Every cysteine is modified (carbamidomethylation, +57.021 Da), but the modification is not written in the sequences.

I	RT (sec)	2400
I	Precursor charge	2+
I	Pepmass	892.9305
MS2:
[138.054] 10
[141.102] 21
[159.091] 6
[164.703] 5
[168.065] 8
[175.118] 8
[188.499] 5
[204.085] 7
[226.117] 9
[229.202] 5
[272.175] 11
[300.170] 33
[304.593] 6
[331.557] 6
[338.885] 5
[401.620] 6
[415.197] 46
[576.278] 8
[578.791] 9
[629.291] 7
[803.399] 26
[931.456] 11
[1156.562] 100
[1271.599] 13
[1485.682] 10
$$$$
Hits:
- LWDVDPQQGGISEANR | 99%
Mods: none; Molecular formula: C76H117N23O27; Precursor error: -1.4 ppm; Explained intensity: 78%; Protein: Importin-beta N-terminal domain-containing protein (TGGT1_253730, S7VVD4); Residues: 86-101; Protein's organism: Toxoplasma gondii; Observed mass: 1783.846 Da; Residues the ladder does not order: L1-W2, P6-Q7, G9-I11, S12-N15
Interpreted peaks:
immonium W	159.091
y_1	175.118
internal-PQ	226.117
a_2	272.175
b_2	300.170
b_3	415.197
y_5	576.278
y_11++	578.791
b_5	629.291
y_8	803.399
y_9	931.456
y_11	1156.562
y_12	1271.599
y_14	1485.682

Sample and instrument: This sample is of Toxoplasma gondii GT1 origin. RON4 immunoprecipitate run into SDS-PAGE gel, in-gel trypsin digestion, nanoLC (Easy nLC 1000, C18) on Q Exactive Plus Orbitrap. Proteolysis was carried out with trypsin. Instrument of acquisition: Q Exactive Plus.